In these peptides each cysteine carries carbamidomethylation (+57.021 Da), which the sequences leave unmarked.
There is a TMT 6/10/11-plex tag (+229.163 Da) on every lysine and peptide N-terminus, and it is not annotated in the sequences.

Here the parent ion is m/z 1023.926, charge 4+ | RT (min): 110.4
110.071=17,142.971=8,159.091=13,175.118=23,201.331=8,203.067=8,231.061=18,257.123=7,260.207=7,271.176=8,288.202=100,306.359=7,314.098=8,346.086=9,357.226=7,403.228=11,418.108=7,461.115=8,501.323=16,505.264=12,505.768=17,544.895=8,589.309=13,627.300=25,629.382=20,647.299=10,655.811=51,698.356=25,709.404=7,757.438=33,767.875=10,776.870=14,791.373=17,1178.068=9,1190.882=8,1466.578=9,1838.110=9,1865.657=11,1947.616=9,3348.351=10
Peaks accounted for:
y1+ +R 175.118
y2+ +L 288.202
y3+ +N[Deamidated] 403.228
y4+ +W 589.309
y6+ +SD 791.373
b3+ +TVA 501.323
b4+ +Q 629.382
b5+ +Q 757.438
b7++ +HD 505.264
b9++ +ED 627.300
b10++ +G 655.811
b12++ +IE 776.870
y2-NH3+ 271.176
b10-NH3++ 647.299
b12-H2O++ 767.875
int(SD) 203.067
int(DD) 231.061
int(QQ) 257.123
int(DDD) 346.086
int(DDDD) 461.115
imm. H 110.071
imm. W 159.091
Top candidate: TVAQQHDEDGIEEEDDDDDEIDDDDTISDWN[Deamidated]LR 90%
PTMs: deamidation on N31; Bonds covered: 12 of 32; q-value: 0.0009; Source protein: Transportin-1 (TNPO1, Q92973); Protein's organism: Homo sapiens; Neutral mass: 4091.675 Da

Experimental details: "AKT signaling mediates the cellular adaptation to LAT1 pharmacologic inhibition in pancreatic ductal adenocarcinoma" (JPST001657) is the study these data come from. In terms of species, the sample is from Homo sapiens. Protease: trypsin. MS instrument: Q Exactive.